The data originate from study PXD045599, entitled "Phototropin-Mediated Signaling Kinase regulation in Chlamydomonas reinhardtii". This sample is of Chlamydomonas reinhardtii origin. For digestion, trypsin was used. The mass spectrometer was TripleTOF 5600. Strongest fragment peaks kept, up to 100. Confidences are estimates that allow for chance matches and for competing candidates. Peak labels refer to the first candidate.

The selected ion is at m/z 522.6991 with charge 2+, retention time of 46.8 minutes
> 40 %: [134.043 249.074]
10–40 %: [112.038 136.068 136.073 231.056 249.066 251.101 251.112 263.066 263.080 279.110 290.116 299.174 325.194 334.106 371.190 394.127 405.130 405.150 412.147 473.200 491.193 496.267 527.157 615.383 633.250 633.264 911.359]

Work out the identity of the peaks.
134.043 y1, 136.073 Y immonium, 249.074 y2, 263.066 M[Oxidation]D internal, 290.116 b3, 334.106 AM[Oxidation]D internal, 394.127 y3-H2O, 405.150 b4, 527.157 y4, 633.250 b6, 911.359 b8

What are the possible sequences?
AAM[Oxidation]DLDYDD
Match confidence: 0.90

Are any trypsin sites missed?
Count: 0.

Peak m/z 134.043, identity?
m/z 134.043, ion y1, the last residue (D), charge 1+.